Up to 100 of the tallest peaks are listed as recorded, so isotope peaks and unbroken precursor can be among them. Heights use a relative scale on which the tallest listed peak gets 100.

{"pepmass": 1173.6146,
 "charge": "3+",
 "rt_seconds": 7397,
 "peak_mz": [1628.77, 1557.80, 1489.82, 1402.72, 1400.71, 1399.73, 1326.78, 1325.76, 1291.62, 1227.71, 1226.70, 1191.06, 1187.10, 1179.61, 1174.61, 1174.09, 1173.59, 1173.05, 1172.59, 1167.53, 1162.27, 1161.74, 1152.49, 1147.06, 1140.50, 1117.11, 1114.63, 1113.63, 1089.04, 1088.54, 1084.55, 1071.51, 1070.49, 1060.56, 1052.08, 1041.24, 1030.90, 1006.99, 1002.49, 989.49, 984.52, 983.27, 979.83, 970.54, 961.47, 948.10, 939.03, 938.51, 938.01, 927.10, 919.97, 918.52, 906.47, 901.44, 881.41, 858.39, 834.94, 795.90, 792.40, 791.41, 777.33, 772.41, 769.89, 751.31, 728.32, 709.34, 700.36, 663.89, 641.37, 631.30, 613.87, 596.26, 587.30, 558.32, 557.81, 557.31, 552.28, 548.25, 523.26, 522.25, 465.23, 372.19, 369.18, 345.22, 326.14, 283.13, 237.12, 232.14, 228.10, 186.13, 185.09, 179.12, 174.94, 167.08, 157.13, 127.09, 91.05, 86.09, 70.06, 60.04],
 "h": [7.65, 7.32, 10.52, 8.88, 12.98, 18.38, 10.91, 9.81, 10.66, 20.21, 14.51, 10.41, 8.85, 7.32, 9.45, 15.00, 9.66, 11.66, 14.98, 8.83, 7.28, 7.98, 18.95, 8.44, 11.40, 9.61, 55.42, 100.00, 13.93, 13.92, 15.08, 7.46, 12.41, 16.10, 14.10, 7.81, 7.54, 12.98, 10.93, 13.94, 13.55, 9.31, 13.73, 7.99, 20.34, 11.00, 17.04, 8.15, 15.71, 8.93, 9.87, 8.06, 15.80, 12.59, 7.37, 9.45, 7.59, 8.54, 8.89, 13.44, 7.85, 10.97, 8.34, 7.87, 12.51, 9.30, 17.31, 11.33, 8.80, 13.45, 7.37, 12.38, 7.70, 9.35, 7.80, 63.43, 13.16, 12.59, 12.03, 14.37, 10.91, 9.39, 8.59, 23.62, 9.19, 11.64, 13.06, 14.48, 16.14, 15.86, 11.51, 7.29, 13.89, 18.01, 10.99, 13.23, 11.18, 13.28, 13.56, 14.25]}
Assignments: y2 +GR at 232.14; y3 +L at 345.22; y10 at 1113.63; y10^2+ at 557.31; y11 +L at 1226.70; y11^2+ at 613.87; y12 +V at 1325.76; y17^2+ at 938.01; y20^2+ +GTS at 1060.56; y21^2+ +I at 1117.11; b6 at 641.37; b7 +M at 772.41; b8 +E at 901.44; b9 +T at 1002.49; b13 at 1399.73; b13^2+ at 700.36; b15 +GT at 1557.80; b22^2+ at 1147.06; b10-NH3 at 1084.55; b20-H2O^2+ at 1006.99; b21-H2O^2+ at 1088.54; a2 at 157.13; int(TTYV) at 465.23; imm. S at 60.04; imm. P at 70.06; imm. L/I at 86.09; y17^2+ iso1 at 938.51; b21-H2O^2+ iso1 at 1089.04; y10 iso1 at 1114.63; y11 iso1 at 1227.71
Possible peptides:
- AIIDK[Carbamyl]GMETVANIGTSPSTTYVLPQELTSLLGR, unlikely

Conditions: Sample organism: Haloferax mediterranei ATCC 33500. Experimental condition: strain: R-4 (ATCC 33500); material: membrane fraction (detergent micelles); genotype: wild type; treatment: anaerobic with 50 mM nitrate (denitrifying); time: 6 days anaerobic incubation; medium: 20% salt water with 0.5% yeast extract; extract: Triton X-100 solubilised membrane proteins; method: reversed-phase peptide LC, positive ESI QTOF, Auto MS/MS. The protein sample was treated with trypsin for digestion. Fragmentation was done with CID.